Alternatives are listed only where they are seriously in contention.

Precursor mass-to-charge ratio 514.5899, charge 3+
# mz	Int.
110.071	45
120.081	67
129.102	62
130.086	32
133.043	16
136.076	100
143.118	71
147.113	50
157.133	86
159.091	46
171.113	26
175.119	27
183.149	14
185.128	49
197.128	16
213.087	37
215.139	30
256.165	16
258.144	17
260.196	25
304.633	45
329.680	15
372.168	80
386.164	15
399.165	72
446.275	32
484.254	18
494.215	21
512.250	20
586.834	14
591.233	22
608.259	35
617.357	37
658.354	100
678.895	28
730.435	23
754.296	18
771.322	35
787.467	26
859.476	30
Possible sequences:
1) C[+57.0215]PVHNYIPN[+0.9840]WLK	firm
Chemical formula: C72H104N18O18S
Bond coverage: 7 of 11
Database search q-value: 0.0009
Precursor neutral mass: 1540.748 Da
Order taken from the database: C1-H4, P8-N9
Fragment ions: 658.354 y5 | 136.076 immonium Y | 399.165 PN[+0.9840]W internal | 129.102 y1-H2O | 147.113 y1 | 159.091 immonium W | 304.633 b5++ | 110.071 immonium H | 213.087 PN[+0.9840] internal | 608.259 b5 | 771.322 b6 | 446.275 y3 | 130.086 y1-NH3 | 260.196 y2 | 591.233 b5-NH3 | 494.215 b4 | 512.250 IPN[+0.9840]W internal | 754.296 b6-NH3 | 197.128 PV internal | 133.043 a1 | 386.164 b6++ | 329.680 y5++

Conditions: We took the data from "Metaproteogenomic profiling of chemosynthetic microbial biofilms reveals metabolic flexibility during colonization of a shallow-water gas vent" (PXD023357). Conditions of this sample: organism: microbial mat metagenome (Epsilon- and Gammaproteobacteria); material: filamentous microbial biofilm; setting: shallow-water marine gas vent, about 3 m depth; extract: total protein, Laemmli buffer and urea, in-gel trypsin digest; method: label-free nanoLC-MS/MS, C18, Q Exactive HF, data-dependent acquisition. Digestion was done with trypsin.